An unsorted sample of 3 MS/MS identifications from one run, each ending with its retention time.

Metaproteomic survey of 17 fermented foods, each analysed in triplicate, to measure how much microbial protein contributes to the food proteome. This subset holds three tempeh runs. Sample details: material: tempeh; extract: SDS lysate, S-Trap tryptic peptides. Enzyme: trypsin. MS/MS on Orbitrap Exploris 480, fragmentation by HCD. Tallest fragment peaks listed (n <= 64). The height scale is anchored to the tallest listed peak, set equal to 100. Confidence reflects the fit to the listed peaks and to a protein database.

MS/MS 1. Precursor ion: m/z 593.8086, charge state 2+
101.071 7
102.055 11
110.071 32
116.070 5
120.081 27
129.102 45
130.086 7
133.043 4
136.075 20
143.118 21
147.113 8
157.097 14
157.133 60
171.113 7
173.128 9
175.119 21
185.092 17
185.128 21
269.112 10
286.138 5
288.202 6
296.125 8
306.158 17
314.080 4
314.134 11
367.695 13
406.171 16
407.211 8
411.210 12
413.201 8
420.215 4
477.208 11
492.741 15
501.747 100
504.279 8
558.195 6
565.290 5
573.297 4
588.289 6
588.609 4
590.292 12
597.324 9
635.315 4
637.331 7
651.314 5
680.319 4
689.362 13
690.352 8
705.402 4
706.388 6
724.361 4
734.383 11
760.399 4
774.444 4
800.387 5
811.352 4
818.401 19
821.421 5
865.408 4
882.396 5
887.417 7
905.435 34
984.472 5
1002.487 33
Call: AIPSEVLAHSY, 99%
Marked peaks:
102.055 imm(E)
110.071 imm(H)
136.075 imm(Y)
157.097 internal PS-CO
157.133 a2
185.092 internal PS
185.128 b2
269.112 y2
296.125 internal PSE-H2O
314.134 internal PSE
406.171 y3
413.201 internal PSEV
477.208 y4
492.741 y9-H2O(2+)
501.747 y9(2+)
590.292 y5
597.324 b6
689.362 y6
800.387 y7-H2O
818.401 y7
887.417 y8-H2O
905.435 y8
984.472 y9-H2O
1002.487 y9
RT (min): 65.5

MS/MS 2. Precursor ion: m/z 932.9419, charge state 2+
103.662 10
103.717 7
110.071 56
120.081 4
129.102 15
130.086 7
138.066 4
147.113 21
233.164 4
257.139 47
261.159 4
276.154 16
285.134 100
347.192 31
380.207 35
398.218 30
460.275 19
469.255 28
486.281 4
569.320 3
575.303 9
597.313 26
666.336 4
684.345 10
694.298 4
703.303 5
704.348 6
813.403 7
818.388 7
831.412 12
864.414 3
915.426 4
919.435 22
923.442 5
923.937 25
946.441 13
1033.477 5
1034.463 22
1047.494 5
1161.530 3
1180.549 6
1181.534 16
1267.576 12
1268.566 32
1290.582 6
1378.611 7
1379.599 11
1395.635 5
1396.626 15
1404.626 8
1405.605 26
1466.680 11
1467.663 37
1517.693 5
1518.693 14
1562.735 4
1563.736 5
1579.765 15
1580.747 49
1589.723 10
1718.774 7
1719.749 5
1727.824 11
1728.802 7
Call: HFLAQSFN[Deamidated]TNEDIAEK, 99%
Marked peaks:
110.071 imm(H)
120.081 imm(F)
129.102 y1-H2O
130.086 y1-NH3
147.113 y1
233.164 internal FL-CO
257.139 a2
261.159 internal FL
276.154 y2
285.134 b2
347.192 y3
380.207 b3-H2O
398.218 b3
460.275 y4
469.255 b4
569.320 a5
575.303 y5
597.313 b5
666.336 b6-H2O
684.345 b6
694.298 b12-H2O(2+)
703.303 b12(2+)
704.348 y6
813.403 b7-H2O
818.388 y7
831.412 b7
864.414 y15(2+)
919.435 y8
923.937 parent-H2O(2+)
946.441 b8
1034.463 y9
1047.494 b9
1161.530 b10
1181.534 y10
1268.566 y11
1290.582 b11
1378.611 y12-H2O
1379.599 y12-NH3
1396.626 y12
1405.605 b12
1467.663 y13
1518.693 b13
1562.735 y14-H2O
1563.736 y14-H2O isotope
1580.747 y14
1589.723 b14
1718.774 b15
1727.824 y15
RT (min): 62.2

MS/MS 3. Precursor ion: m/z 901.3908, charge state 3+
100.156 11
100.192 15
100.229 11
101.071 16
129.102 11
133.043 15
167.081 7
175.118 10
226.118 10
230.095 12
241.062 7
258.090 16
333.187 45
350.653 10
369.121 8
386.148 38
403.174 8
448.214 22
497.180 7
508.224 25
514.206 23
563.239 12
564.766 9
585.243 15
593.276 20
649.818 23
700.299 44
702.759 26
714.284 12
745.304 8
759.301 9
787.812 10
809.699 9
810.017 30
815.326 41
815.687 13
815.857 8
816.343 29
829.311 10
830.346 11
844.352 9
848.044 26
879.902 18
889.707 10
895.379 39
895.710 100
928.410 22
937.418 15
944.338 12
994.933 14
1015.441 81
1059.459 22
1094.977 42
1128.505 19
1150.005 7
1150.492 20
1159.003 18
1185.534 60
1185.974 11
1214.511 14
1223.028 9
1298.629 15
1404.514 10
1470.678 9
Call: C[Carbamidomethyl]PQQAEDDKC[Carbamidomethyl]GDIGISIDHDDGTR, 99%
Marked peaks:
101.071 imm(Q)
133.043 a1
175.118 y1
226.118 internal PQ
230.095 a2
258.090 b2
333.187 y3
350.653 y6(2+)
369.121 b3-NH3
386.148 b3
448.214 y4
497.180 b4-NH3
508.224 y9(2+)
514.206 b4
563.239 y5
564.766 y10(2+)
585.243 b5
593.276 y11(2+)
649.818 y12(2+)
700.299 y6
702.759 b12(2+)
714.284 b6
759.301 b13(2+)
787.812 b14(2+)
815.326 y7
815.687 y22(3+)
815.857 y15(2+)
829.311 b7
844.352 b15(2+)
848.044 y23(3+)
879.902 y16(2+)
895.379 parent-H2O(3+)
895.710 parent-NH3(3+)
928.410 y8
937.418 y17(2+)
944.338 b8
994.933 y18(2+)
1015.441 y9
1059.459 y19(2+)
1094.977 y20(2+)
1150.492 y21-NH3(2+)
1159.003 y21(2+)
1214.511 y22-NH3(2+)
1223.028 y22(2+)
1298.629 y12
1404.514 b12
1470.678 y14
RT (min): 70.3